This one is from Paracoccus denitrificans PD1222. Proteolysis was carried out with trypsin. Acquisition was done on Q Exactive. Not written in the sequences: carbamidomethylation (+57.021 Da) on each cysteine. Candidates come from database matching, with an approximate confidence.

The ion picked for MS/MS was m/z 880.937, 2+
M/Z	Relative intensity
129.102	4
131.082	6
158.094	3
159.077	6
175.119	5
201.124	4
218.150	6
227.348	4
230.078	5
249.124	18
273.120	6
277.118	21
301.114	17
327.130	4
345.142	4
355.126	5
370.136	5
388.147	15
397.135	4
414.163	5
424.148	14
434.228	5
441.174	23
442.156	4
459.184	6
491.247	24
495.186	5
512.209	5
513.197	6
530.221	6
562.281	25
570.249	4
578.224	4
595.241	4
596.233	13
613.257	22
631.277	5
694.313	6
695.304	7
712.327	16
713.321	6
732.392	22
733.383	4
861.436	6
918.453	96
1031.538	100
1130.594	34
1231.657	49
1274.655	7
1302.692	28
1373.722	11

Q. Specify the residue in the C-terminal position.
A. Lysine, i.e. K.

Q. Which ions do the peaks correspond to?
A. y2 = 218.150, y4 = 434.228, y5 = 491.247, y6 = 562.281, y8 = 732.392, y9 = 861.436, y10 = 918.453, y11 = 1031.538, y13 = 1231.657, y14 = 1302.692, y15 = 1373.722, b2 = 159.077, b3 = 273.120, b4 = 388.147, b5 = 459.184, b6 = 530.221, y1-H2O = 129.102, y2-NH3 = 201.124, b4-H2O = 370.136, b5-H2O = 441.174, b5-NH3 = 442.156, b6-H2O = 512.209, b6-NH3 = 513.197, b7-H2O = 613.257, b8-H2O = 712.327, a2 = 131.082, int ND = 230.078, int AND = 301.114, int AGSE = 345.142

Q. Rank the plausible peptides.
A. SANDAATVIGEGLAGSEAK (99%)